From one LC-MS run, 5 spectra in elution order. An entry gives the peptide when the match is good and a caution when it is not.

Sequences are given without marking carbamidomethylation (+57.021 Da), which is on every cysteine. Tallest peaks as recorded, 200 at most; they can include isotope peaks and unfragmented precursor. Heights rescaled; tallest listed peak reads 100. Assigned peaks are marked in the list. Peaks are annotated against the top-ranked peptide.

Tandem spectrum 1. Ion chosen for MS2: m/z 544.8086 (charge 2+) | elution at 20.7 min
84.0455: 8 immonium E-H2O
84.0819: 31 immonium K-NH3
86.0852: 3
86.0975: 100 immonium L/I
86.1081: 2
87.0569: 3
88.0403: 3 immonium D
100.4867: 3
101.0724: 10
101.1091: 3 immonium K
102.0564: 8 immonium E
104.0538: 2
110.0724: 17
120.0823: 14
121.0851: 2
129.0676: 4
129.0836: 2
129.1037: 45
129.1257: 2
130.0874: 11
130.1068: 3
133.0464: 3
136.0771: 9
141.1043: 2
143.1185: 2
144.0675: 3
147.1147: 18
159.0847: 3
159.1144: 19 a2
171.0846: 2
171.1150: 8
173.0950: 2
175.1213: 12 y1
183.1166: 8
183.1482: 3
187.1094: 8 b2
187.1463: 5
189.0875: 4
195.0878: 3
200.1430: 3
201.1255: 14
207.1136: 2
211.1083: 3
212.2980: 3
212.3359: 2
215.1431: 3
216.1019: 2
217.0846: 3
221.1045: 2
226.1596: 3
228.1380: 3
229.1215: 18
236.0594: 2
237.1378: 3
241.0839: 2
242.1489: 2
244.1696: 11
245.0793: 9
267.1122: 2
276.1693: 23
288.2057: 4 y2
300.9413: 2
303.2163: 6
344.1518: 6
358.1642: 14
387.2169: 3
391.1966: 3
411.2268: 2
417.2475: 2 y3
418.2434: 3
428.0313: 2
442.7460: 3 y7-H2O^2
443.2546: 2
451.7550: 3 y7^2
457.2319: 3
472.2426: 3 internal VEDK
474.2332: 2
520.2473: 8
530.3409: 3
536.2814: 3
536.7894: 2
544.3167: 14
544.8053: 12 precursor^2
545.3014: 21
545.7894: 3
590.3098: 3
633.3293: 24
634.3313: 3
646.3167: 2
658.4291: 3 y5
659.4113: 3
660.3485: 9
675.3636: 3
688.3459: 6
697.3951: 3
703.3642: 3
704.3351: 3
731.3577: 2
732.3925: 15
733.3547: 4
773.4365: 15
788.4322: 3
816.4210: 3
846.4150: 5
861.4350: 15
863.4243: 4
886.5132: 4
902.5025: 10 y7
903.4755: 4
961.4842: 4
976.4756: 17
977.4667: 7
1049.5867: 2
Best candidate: SVEDKLELR, 0.70

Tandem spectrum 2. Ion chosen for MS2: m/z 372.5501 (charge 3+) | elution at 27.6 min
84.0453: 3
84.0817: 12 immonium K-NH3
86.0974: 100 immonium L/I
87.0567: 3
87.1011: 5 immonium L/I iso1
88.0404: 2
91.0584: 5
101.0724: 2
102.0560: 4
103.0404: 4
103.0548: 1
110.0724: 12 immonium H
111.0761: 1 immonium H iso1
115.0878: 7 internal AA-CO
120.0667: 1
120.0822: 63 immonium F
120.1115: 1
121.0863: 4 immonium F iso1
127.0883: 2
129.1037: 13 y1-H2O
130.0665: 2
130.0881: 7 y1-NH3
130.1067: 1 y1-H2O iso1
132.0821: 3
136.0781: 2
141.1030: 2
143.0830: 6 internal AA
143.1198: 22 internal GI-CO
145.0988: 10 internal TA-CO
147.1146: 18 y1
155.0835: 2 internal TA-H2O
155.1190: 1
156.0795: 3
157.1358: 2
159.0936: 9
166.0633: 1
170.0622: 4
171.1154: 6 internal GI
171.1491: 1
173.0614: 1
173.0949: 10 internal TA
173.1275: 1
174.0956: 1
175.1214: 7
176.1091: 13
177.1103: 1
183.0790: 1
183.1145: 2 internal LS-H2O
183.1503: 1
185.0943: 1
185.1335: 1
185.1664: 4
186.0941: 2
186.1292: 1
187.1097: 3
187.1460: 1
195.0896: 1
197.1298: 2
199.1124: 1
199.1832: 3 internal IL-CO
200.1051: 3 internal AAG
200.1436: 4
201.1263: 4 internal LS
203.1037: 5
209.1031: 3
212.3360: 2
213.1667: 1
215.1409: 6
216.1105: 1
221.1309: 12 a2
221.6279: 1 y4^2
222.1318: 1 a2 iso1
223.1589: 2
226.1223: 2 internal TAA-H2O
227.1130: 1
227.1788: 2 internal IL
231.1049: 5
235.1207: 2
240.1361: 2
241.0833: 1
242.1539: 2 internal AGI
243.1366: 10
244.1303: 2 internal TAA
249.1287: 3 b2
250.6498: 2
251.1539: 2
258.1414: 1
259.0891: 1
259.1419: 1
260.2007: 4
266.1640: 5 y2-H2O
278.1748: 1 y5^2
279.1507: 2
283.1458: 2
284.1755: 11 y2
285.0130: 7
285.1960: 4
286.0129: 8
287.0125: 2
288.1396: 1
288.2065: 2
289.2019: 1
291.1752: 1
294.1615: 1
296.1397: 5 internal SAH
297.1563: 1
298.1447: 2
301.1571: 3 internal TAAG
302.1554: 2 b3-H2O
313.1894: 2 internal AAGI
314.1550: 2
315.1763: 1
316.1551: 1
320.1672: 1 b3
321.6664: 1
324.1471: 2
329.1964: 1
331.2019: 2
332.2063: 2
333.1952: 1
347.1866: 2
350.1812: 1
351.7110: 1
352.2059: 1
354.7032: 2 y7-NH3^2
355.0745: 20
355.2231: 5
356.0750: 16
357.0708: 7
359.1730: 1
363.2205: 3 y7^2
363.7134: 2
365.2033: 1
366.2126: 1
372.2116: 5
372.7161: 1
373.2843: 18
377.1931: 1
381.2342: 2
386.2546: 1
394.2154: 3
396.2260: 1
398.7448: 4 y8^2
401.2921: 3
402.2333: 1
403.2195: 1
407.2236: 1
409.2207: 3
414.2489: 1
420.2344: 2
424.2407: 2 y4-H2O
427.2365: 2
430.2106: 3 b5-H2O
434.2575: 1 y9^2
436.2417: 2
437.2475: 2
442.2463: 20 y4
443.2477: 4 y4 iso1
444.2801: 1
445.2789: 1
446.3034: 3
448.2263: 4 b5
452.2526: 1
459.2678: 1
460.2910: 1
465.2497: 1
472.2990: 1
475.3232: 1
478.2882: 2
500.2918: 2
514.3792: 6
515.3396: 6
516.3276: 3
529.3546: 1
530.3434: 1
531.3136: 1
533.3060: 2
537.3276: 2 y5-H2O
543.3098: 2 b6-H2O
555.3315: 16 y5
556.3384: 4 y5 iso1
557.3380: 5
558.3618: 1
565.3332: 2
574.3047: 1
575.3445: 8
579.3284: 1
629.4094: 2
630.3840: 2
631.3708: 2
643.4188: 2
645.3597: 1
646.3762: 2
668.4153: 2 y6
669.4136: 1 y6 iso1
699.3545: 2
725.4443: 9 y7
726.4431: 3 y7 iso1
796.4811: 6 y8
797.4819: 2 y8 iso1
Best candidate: FTAAGILSAHK, 0.99
Mods: none | Elemental formula: C51H82N14O14 | From protein: Pyrroline-5-carboxylate reductase 2 (PYCR2, Q96C36) | Location: 19-29 | Stretches of unproven order: F1-T2, S8-A9

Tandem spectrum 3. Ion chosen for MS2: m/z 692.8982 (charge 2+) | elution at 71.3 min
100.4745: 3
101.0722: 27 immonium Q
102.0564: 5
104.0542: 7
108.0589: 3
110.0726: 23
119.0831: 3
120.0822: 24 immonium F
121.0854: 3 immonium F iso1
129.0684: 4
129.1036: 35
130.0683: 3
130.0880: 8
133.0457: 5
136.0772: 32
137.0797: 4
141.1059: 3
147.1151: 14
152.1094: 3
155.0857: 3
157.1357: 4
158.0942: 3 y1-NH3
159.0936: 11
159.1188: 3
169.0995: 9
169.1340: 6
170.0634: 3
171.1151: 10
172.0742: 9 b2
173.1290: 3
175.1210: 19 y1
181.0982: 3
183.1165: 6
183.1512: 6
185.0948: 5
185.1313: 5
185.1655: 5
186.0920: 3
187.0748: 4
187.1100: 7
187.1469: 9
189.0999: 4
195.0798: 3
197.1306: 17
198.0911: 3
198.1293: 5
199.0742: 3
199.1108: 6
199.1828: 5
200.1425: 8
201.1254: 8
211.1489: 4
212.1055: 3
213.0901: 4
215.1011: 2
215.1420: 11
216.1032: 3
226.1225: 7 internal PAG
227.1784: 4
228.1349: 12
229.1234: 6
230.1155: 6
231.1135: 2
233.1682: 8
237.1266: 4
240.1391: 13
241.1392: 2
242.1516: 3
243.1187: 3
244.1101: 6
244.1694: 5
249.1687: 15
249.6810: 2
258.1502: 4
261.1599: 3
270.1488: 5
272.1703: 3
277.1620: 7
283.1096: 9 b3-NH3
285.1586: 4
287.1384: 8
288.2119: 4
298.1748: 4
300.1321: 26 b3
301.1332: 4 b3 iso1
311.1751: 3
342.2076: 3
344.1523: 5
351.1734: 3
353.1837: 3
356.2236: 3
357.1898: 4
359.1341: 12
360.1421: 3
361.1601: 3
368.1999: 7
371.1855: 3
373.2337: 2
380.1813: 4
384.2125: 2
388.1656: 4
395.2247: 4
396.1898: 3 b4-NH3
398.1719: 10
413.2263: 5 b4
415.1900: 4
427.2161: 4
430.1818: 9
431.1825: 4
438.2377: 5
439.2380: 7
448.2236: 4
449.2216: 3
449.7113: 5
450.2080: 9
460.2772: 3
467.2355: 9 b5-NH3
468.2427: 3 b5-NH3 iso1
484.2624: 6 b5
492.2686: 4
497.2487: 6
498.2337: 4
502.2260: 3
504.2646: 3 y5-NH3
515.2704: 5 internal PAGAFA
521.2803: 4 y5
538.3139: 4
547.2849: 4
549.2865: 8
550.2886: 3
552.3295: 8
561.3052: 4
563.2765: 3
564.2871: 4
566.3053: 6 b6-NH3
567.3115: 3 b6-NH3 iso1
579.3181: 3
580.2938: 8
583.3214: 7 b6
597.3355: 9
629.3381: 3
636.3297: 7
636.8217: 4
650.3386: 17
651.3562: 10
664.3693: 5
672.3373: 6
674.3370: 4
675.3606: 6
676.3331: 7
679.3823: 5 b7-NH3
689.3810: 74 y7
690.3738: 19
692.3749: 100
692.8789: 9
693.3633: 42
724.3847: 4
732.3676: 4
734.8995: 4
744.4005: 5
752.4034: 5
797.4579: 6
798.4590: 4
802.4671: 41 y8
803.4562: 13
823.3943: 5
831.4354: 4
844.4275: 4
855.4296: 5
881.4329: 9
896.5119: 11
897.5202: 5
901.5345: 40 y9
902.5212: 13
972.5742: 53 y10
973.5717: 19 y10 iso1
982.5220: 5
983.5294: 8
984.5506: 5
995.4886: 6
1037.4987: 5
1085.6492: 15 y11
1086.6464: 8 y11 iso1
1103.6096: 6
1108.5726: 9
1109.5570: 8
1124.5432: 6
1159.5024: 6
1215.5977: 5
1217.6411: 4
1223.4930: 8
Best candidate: GNQLAVLPAGAFAR, 0.99
Mods: none | Elemental formula: C62H101N19O17 | From protein: Trophoblast glycoprotein (TPBG, Q13641) | Location: 100-113 | Stretches of unproven order: G1-N2, P8-A9, G10-A13

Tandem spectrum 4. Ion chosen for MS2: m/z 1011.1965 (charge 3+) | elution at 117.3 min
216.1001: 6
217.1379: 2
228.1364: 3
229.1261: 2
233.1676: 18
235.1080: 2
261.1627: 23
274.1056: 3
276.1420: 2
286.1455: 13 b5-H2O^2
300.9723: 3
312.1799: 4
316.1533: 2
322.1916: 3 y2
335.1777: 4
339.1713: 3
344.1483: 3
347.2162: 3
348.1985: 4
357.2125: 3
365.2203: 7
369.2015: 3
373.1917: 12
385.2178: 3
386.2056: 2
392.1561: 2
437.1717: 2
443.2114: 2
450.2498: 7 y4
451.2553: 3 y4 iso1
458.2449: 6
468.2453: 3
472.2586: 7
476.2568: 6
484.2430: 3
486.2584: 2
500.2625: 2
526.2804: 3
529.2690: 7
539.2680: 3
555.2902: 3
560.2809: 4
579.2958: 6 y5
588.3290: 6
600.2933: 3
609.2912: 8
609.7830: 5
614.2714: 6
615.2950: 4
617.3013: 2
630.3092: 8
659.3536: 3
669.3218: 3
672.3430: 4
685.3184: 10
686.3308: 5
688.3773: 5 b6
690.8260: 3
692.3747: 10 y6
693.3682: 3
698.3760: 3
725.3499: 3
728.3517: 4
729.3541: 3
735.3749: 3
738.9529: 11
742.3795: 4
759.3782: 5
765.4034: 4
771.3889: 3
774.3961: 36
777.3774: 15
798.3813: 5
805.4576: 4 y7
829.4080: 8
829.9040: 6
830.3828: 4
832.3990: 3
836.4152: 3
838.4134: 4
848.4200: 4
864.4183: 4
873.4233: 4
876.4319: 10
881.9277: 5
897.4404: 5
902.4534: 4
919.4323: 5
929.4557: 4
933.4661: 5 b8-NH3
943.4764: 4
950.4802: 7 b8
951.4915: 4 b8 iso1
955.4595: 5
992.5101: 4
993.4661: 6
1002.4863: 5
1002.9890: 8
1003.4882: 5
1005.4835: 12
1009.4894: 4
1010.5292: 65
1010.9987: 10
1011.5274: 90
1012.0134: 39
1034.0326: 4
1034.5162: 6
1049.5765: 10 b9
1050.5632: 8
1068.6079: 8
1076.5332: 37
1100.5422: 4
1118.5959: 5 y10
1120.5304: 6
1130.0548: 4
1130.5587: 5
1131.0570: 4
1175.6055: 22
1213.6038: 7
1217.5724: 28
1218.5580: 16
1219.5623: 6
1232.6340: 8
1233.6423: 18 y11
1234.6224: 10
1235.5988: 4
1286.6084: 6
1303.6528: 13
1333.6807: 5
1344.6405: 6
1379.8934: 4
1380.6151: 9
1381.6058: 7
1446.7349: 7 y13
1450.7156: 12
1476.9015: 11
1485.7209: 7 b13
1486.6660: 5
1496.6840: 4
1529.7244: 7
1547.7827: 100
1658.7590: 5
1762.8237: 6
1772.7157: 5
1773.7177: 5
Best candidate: KYPEAVYVVYTGDVNVN[Deamidated]GQQILEGAFR picked at isotope +1, 0.70 or KYPEAVYVVYTGDVN[Deamidated]VNGQQILEGAFR picked at isotope +1, 0.10

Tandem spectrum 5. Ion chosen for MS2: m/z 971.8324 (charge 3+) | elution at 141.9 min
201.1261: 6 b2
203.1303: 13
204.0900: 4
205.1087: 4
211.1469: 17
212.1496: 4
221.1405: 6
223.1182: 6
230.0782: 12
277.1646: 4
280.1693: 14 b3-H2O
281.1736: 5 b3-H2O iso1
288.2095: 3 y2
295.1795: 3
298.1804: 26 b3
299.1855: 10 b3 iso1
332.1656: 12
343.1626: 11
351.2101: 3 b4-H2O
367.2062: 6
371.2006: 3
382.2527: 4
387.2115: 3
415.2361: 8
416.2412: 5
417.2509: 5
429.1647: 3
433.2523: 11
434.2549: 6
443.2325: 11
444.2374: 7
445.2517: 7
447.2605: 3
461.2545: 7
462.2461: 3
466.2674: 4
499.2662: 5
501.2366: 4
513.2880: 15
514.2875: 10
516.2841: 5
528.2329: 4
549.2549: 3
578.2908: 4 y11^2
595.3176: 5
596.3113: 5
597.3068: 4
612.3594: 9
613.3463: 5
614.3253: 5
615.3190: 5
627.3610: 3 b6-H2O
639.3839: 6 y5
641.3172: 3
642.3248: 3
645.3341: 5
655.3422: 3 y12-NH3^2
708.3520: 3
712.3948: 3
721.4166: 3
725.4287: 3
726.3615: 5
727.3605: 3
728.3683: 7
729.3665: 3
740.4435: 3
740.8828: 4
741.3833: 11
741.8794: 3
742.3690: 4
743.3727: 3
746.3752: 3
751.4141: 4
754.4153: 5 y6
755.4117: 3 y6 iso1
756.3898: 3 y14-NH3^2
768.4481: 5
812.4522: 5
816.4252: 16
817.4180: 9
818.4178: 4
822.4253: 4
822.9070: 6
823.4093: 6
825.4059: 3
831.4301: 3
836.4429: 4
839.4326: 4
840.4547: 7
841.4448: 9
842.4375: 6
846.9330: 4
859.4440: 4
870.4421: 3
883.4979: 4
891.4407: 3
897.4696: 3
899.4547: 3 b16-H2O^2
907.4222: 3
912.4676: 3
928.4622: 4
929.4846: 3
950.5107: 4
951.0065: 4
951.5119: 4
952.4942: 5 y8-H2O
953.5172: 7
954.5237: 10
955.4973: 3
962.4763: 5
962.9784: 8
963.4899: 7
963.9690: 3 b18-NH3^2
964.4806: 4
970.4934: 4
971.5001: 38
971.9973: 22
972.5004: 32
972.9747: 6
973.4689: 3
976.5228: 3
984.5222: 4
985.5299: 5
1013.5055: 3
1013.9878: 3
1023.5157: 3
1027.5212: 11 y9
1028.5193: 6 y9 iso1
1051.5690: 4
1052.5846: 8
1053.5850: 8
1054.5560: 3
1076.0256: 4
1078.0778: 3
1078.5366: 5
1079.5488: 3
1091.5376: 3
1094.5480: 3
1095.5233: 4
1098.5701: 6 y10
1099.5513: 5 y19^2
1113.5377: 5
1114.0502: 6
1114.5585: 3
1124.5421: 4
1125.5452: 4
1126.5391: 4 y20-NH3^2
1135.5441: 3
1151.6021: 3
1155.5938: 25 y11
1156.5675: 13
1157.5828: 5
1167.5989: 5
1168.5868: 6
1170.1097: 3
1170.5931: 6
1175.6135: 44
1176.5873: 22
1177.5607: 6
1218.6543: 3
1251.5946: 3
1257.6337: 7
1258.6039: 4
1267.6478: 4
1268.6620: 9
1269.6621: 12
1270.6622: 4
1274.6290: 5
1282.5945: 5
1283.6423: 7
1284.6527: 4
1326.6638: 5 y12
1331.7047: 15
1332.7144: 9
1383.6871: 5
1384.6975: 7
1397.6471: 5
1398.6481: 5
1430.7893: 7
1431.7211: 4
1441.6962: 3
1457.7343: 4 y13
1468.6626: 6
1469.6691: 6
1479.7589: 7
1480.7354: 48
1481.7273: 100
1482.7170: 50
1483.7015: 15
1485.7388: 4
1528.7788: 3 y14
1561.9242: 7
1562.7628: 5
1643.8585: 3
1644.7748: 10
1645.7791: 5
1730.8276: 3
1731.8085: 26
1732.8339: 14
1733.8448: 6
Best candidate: SIPAYLAETLYYAMK[Carbamyl]GAGTDDHTLIR, 0.30

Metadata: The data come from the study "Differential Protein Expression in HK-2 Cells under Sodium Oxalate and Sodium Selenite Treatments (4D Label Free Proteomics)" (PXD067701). Origin (species): Homo sapiens. The sample: strain: HK-2; material: cells. Proteolytic enzyme: trypsin. Run on Q Exactive, fragmented with HCD.